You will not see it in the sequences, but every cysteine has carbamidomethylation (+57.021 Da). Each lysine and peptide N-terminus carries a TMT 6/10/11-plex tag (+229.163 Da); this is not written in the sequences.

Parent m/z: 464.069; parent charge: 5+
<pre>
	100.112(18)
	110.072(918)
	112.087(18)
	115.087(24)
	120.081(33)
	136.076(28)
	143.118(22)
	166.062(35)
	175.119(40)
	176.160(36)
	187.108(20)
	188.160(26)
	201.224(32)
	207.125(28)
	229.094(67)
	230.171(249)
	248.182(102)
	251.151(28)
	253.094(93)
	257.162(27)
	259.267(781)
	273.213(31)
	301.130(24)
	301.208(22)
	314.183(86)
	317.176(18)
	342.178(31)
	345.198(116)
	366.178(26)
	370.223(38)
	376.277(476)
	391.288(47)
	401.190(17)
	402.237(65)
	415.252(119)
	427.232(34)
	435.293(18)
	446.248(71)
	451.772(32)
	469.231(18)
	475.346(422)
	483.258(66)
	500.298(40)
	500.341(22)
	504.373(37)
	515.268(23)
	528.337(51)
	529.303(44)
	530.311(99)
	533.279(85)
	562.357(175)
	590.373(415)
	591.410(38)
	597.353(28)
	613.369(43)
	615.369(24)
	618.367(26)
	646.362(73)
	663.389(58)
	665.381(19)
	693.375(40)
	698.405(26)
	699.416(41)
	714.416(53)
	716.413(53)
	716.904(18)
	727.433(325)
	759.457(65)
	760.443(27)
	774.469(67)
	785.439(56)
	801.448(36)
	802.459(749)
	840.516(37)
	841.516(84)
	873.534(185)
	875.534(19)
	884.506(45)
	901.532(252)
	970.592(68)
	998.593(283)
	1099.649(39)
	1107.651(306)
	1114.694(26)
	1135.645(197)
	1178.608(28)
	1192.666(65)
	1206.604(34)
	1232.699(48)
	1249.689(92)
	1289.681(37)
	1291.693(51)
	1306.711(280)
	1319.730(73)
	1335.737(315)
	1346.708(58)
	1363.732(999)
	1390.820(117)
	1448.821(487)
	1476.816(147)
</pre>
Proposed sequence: DTSLRVPHGGGGIIHDVK (prob. 0.99)
Modifications: only the fixed ones | Formula: C96[13C]8H172N28[15N]2O29 | Calculated monoisotopic mass: 2315.3116 Da | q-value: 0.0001 | Source protein: DNA-directed RNA polymerase subunit beta (rpoB, P37870) | Protein positions: 874-891 | Species: Bacillus subtilis | Precursor neutral mass: 2315.309 Da | Order not fixed by the main ion series: none
Fragment assignments:
1363.732  b12
110.072  Imm-H
802.459  b5
1448.821  a13
376.277  y1
475.346  y2
590.373  y3
727.433  y4
1335.737  a12
1107.651  a8
998.593  b7
1306.711  b11
901.532  b6
230.171  cleaved tag
1135.645  b8
873.534  a6
1476.816  b13
345.198  b1
253.094  int. HD
1249.689  b10
533.279  b3
646.362  b4
446.248  b2
970.592  a7
229.094  int. GGGG
774.469  a5
1192.666  b9
1346.708  b12-NH3
785.439  b5-NH3
884.506  b6-NH3
840.516  y5
1289.681  b11-NH3
251.151  int. IH
618.367  a4
366.178  int. IHD
515.268  b3-H2O
112.087  Imm-R-NH3

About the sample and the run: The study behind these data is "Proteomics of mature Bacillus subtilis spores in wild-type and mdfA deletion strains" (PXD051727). The origin of the sample is Bacillus subtilis PY79. Experimental condition: strain: PY79; material: mature spores; extract: high pH reversed-phase peptide fraction; fraction: 5. Enzymatic digestion was performed using trypsin. Measured on Orbitrap Fusion.